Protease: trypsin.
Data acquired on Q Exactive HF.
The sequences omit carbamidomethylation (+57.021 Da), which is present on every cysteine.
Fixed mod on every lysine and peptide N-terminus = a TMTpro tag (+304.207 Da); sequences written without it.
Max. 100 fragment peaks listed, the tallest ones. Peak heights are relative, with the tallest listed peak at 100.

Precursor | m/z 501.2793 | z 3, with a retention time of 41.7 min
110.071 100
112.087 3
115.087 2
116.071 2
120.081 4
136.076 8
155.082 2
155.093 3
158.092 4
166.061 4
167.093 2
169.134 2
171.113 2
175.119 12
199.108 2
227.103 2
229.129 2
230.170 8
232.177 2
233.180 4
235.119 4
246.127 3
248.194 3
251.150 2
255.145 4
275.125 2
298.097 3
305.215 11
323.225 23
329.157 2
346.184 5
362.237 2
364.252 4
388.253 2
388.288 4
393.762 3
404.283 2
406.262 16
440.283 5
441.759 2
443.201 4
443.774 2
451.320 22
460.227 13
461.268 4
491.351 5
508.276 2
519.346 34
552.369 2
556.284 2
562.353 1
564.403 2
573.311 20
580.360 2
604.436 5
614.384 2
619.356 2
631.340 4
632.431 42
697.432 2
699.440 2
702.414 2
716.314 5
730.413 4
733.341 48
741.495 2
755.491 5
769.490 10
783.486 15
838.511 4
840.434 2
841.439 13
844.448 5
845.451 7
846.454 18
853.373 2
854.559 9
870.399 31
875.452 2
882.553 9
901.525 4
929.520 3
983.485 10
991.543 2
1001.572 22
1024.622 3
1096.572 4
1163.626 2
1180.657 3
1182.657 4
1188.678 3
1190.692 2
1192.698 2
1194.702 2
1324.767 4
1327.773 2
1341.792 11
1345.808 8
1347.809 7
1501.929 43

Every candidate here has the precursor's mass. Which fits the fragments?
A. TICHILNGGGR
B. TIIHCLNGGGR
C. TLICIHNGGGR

Option B: TIIHCLNGGGR. Matched fragment ions of the b and y series: 9 for A, 13 for B and 9 for C.

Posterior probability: 0.99
Labelled peaks: 175.12 -> y1+, 346.18 -> y4+, 460.23 -> y5+, 573.31 -> y6+, 733.34 -> y7+, 870.40 -> y8+, 983.49 -> y9+, 1096.57 -> y10+, 406.26 -> b1+, 519.35 -> b2+, 632.43 -> b3+, 769.49 -> b4+, 929.52 -> b5+, 158.09 -> y1-NH3+, 329.16 -> y4-NH3+, 443.20 -> y5-NH3+, 556.28 -> y6-NH3+, 716.31 -> y7-NH3+, 853.37 -> y8-NH3+, 491.35 -> a2+, 604.44 -> a3+, 741.50 -> a4+, 901.53 -> a5+, 251.15 -> internal-IH, 298.10 -> internal-HC, 110.07 -> H immonium, 112.09 -> R-NH3 immonium, 305.22 -> intact tag